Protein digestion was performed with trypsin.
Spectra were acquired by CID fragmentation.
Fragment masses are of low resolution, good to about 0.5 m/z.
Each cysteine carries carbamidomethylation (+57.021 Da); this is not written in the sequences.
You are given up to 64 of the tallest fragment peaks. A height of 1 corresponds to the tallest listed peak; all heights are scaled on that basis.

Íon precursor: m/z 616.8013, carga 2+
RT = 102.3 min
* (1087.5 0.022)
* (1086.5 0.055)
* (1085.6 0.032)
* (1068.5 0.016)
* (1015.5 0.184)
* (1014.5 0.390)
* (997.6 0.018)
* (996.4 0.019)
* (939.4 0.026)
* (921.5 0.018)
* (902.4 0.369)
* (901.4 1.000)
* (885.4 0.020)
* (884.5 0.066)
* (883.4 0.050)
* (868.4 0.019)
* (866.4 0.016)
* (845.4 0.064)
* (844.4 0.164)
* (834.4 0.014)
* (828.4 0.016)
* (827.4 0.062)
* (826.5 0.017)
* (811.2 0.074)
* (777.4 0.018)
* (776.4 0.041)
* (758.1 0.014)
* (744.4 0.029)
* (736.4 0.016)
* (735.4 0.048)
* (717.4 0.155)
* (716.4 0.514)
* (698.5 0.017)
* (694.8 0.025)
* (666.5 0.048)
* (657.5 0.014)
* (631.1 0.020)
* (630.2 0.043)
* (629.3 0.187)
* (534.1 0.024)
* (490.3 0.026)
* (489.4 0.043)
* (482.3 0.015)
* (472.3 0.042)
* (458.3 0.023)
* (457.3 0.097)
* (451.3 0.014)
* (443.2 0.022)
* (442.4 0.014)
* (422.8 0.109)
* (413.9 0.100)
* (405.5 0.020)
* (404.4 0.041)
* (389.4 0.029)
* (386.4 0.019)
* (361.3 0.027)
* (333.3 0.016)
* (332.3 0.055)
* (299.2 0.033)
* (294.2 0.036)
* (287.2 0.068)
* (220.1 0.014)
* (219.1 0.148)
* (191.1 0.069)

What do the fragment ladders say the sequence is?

Since the precursor at m/z 616.8013 has charge 2+, its neutral mass is 1231.588 Da.

y series | from C-terminus | start H2O + H+ (19.018):
y2 294.2: +275.2 = a gap, perhaps C(+57.02) + D, or F + K/Q, or K/Q + M(+15.99)
y3 457.3: +163.1 = Y
y5 629.3: +172.0 = a gap, perhaps A + T, or D + G
y6 716.4: +87.1 = S
y7 844.4: +128.0 = K/Q
y8 901.4: +57.0 = G
y9 1014.5: +113.1 = L/I
y10 1085.6: +71.1 = A
From the final y ion to the full peptide (MH+): 147.0 = F

b series, reading in from the N-terminus, initial value a proton (1.007):
b2 219.1: +218.1 = a gap, perhaps A + F, or A + M(+15.99), or M + S
b3 332.3: +113.2 = L/I
b4 389.4: +57.1 = G
b? 776.4: +387.0 = a gap, left open
b? 939.4: +163.0 = Y
b? 1086.5: +147.1 = F
Between the last b ion and the whole peptide (MH+ - H2O): 128.1 = K/Q

So far the sequence reads FALG(K/Q)S[172.0 Da]YF(K/Q), with masses in place of the unread parts. I and L are not distinguished.

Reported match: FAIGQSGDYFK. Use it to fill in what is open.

GD weighs 172.048, for the gap of 172.0.
Total: 1231.587 Da calculated, 1231.588 Da from the precursor.

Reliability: 0.99
Fragment matches:
  191.1 a2
  219.1 b2
  294.2 y2
  332.3 b3
  361.3 a4
  389.4 b4
  413.9 y7-H2O 2+
  422.8 y7 2+
  457.3 y3
  458.3 y3 isotope
  489.4 a5
  629.3 y5
  630.2 y5 isotope
  716.4 y6
  717.4 y6 isotope
  776.4 b8
  777.4 b8 isotope
  827.4 y7-NH3
  828.4 y7-NH3 isotope
  844.4 y7
  845.4 y7 isotope
  883.4 y8-H2O
  884.5 y8-NH3
  885.4 y8-NH3 isotope
  901.4 y8
  902.4 y8 isotope
  939.4 b9
  1014.5 y9
  1015.5 y9 isotope
  1085.6 y10
  1086.5 b10
  1087.5 b10 isotope